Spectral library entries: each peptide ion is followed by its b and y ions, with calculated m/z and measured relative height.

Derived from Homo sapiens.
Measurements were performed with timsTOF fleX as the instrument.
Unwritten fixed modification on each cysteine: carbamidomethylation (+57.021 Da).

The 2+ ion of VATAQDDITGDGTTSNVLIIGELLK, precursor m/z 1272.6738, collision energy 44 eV
(502.32 100.0%) y4
(586.28 100.0%) b6
(672.43 37.0%) y6
(785.51 85.2%) y7
(814.39 85.2%) b8
(915.44 31.5%) b9
(1198.74 49.1%) y11
(1457.86 58.3%) y14

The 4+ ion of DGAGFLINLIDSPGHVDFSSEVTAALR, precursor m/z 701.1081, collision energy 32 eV
(288.20 56.5%) y2
(359.24 75.3%) y3
(430.28 48.6%) y4
(531.32 50.0%) y5
(561.27 67.4%) b6
(630.39 44.9%) y6
(674.35 9.4%) b7
(793.40 64.5%) y15^2
(836.92 40.6%) y16^2
(861.43 62.3%) b17^2
(901.48 35.5%) b9
(950.97 100.0%) y18^2
(1007.52 58.7%) y19^2
(1129.59 18.8%) b11
(1195.60 38.4%) y11
(1294.66 34.8%) y12

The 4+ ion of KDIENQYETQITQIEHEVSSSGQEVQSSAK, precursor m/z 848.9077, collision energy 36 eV
(374.70 61.3%) y7^2
(392.21 64.6%) y4
(438.72 7.3%) y8^2
(486.26 33.3%) b4
(510.74 16.0%) b8^2
(510.75 82.0%) y10^2
(520.27 52.7%) y5
(554.27 42.0%) y11^2
(561.26 100.0%) b9^2
(597.78 60.6%) y12^2
(600.30 25.3%) b5
(619.34 60.6%) y6
(625.29 50.0%) b10^2
(681.83 20.0%) b11^2
(711.84 48.0%) y14^2
(728.36 63.3%) b6
(748.38 61.3%) y7
(844.89 94.7%) y16^2
(876.44 16.0%) y8
(891.42 30.0%) b7
(933.46 50.7%) y9
(965.46 76.7%) y18^2
(1015.98 57.3%) y19^2
(1020.46 48.7%) b8
(1020.50 28.0%) y10
(1050.50 66.7%) b17^2
(1072.53 42.7%) y20^2
(1100.03 68.0%) b18^2
(1107.53 24.0%) y11
(1121.51 26.0%) b9
(1136.56 10.7%) y21^2
(1143.55 56.7%) b19^2
(1187.06 32.0%) b20^2
(1187.08 61.3%) y22^2
(1194.56 6.7%) y12
(1230.58 40.7%) b21^2
(1249.57 25.3%) b10
(1251.60 53.3%) y23^2
(1259.09 48.0%) b22^2
(1323.12 60.6%) b23^2
(1387.64 42.7%) b24^2

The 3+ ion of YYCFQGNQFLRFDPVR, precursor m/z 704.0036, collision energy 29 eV
(327.13 57.5%) b2
(371.24 57.0%) y3
(395.22 39.3%) y6^2
(486.27 36.5%) y4
(487.16 29.6%) b3
(525.30 32.8%) y8^2
(589.33 60.2%) y9^2
(633.34 43.6%) y5
(634.23 5.4%) b4
(646.35 34.9%) y10^2
(674.86 61.8%) y11^2
(738.89 100.0%) y12^2
(762.29 19.9%) b5
(812.42 66.7%) y13^2
(819.31 33.3%) b6
(870.39 46.8%) b13^2
(892.44 93.0%) y14^2
(933.36 41.4%) b7
(973.97 39.8%) y15^2

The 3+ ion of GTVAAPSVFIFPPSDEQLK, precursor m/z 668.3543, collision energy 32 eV
(258.14 100.0%) b3
(329.18 47.9%) b4
(457.23 53.1%) y8^2
(497.27 10.4%) b6
(530.77 100.0%) y9^2
(683.37 90.6%) b8
(816.41 80.2%) y7
(830.44 76.0%) b9
(913.46 54.2%) y8